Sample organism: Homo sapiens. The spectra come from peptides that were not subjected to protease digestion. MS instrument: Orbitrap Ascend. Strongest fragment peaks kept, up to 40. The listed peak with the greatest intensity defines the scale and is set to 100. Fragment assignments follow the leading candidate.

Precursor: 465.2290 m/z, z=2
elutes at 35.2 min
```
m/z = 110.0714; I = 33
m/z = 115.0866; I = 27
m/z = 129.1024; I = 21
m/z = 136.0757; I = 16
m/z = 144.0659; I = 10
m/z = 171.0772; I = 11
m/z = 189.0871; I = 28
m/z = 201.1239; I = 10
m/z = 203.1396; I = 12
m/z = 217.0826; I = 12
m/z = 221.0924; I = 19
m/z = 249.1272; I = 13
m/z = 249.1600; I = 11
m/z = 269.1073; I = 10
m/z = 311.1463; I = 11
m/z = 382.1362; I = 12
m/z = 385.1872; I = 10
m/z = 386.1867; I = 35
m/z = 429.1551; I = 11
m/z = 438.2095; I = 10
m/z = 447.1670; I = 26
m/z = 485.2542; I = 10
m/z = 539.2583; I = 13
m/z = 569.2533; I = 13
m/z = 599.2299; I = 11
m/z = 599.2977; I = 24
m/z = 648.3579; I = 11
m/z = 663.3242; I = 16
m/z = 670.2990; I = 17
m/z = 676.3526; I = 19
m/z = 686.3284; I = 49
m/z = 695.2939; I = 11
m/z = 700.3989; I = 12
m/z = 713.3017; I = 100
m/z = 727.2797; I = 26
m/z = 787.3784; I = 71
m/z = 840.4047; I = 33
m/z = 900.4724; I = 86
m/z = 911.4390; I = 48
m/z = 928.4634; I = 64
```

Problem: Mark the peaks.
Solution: 249.1272: y2+ +MV, 386.1867: y3+ +H, 485.2542: y4+ +V, 599.2977: y5+ +N, 686.3284: y6+ +S, 787.3784: y7+ +T, 385.1872: y7-H2O++, 840.4047: y8-H2O+, 663.3242: b7-H2O+, 115.0866: a2+, 438.2095: internal SNVH, 110.0714: immonium H

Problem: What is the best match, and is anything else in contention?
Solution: AATSNVHMV - 0.99

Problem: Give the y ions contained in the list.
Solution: y2, y3, y4, y5, y6 and y7.

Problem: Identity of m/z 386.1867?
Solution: m/z 386.1867 is due to y3+, that is, the last 3 residues (HMV), charge 1+.

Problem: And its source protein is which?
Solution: KN motif and ankyrin repeat domain-containing protein 2 (KANK2, Q63ZY3), residues 394 to 402.

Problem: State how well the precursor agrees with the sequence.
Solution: The theoretical value, m/z 465.2291, yields a relative error of -0.2 ppm.